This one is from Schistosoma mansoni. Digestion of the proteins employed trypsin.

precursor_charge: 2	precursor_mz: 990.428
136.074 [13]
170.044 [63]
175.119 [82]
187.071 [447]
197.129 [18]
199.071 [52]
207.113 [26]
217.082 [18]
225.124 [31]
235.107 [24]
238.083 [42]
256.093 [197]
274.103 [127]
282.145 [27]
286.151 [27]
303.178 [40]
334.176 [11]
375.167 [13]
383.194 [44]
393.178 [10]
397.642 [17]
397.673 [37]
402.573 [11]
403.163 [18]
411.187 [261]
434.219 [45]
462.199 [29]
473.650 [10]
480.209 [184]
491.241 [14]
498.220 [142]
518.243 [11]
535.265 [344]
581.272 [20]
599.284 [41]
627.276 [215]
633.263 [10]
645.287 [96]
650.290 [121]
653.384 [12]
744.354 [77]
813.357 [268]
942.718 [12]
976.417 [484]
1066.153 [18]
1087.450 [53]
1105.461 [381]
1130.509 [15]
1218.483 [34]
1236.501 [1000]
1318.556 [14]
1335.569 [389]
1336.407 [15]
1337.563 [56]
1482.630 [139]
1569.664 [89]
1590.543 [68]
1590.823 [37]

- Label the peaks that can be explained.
  1236.501 → y9
976.417 → y7
187.071 → internal GE
1335.569 → y10
1105.461 → y8
535.265 → y4
813.357 → y6
411.187 → b4
627.276 → b6-18
256.093 → internal GES-18
480.209 → b5-18
498.220 → b5
1482.630 → y11
274.103 → internal GES
650.290 → y5
645.287 → b6
1569.664 → y12
175.119 → y1
744.354 → b7
1087.450 → y8-18
199.071 → internal ES-18
434.219 → y3
383.194 → a4
303.178 → y2
1218.483 → y9-18
225.124 → b2
286.151 → y2-17
282.145 → b3
207.113 → b2-18
235.107 → internal SF
217.082 → internal ES
197.129 → a2
1318.556 → y10-17
136.074 → Imm-Y
518.243 → y4-17
334.176 → internal SFV
633.263 → y5-17
393.178 → b4-18

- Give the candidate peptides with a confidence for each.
  (pyro)-QIGESFVMEYYDTMQR
ID confidence: 0.99
Other possibilities: n/a